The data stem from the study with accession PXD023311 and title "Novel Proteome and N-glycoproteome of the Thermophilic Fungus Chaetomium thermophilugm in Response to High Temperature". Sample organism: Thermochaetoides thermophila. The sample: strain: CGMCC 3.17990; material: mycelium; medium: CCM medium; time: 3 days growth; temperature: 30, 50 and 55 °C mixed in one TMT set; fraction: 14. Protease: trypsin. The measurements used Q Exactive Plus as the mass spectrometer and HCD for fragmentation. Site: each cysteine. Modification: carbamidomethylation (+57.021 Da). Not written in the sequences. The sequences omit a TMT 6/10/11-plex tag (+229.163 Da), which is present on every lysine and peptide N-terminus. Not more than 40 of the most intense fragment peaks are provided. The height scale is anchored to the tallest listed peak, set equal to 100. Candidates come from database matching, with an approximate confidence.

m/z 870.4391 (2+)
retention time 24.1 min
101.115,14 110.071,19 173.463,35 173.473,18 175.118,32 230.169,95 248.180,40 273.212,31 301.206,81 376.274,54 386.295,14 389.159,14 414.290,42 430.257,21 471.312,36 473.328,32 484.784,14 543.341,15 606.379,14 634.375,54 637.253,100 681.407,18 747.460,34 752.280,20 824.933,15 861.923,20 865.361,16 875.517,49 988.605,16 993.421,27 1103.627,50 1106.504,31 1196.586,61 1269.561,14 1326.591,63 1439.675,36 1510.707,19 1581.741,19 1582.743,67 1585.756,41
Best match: AIGYLQIDCACAR (0.99)
Monoisotopic mass: 1738.8698 Da | Intensity explained: 64% | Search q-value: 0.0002 | Protein match: Putative GTP-binding protein (CTHT_0052700, G0SDR3) | Residues: 44-56 | Taxon: Chaetomium thermophilum | Residues the ladder does not order: C9-A12
Fragment annotation:
ion	m/z
y1	175.118
intact tag	230.169
a1	273.212
b1	301.206
a2	386.295
y3-NH3	389.159
b2	414.290
b3	471.312
a4	606.379
b4	634.375
y5	637.253
b5	747.460
y6	752.280
precursor-NH3++	861.923
y7	865.361
b6	875.517
b7	988.605
y8	993.421
b8	1103.627
y9	1106.504
y10	1269.561
y11	1326.591
y12	1439.675